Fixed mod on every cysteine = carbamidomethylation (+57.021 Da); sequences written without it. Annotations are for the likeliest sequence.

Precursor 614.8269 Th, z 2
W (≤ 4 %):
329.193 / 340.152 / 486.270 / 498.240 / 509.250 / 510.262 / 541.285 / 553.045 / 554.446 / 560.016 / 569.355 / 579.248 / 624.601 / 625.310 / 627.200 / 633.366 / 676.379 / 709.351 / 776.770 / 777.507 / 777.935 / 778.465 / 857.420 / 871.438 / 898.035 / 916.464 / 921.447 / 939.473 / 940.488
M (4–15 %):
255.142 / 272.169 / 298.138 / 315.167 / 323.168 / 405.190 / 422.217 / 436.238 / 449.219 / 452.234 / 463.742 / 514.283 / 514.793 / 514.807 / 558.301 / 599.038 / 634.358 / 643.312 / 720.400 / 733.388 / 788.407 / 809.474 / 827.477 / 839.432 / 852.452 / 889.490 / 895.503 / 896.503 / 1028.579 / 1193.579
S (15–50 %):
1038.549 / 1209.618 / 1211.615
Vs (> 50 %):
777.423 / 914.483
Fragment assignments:
- y_2+, 272.169
- y_5+, 633.366
- y_6+, 720.400
- y_7+, 777.423
- y_8+, 914.483
- y_9++, 514.283
- b_3+, 315.167
- b_5+, 509.250
- b_7+, 709.351
- y_2-NH3+, 255.142
- b_3-NH3+, 298.138
- b_6-NH3+, 579.248
- b_9-H2O+, 939.473
Likeliest peptide: NSIHGSIFTPR
Confidence: very strong, 99%
Calculated mass: 1227.6360 Da | Precursor error: +2.6 ppm | Share of listed intensity explained: 44% | Specificity: one end was not made by the enzyme | Order taken from the database: N1-S2, F8-T9, P10-R11

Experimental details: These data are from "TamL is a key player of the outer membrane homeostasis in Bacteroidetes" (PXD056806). The sample under study is from Flavobacterium johnsoniae. Sample details: medium: CYE medium. The enzyme used for digestion was trypsin. Source instrument: timsTOF Pro.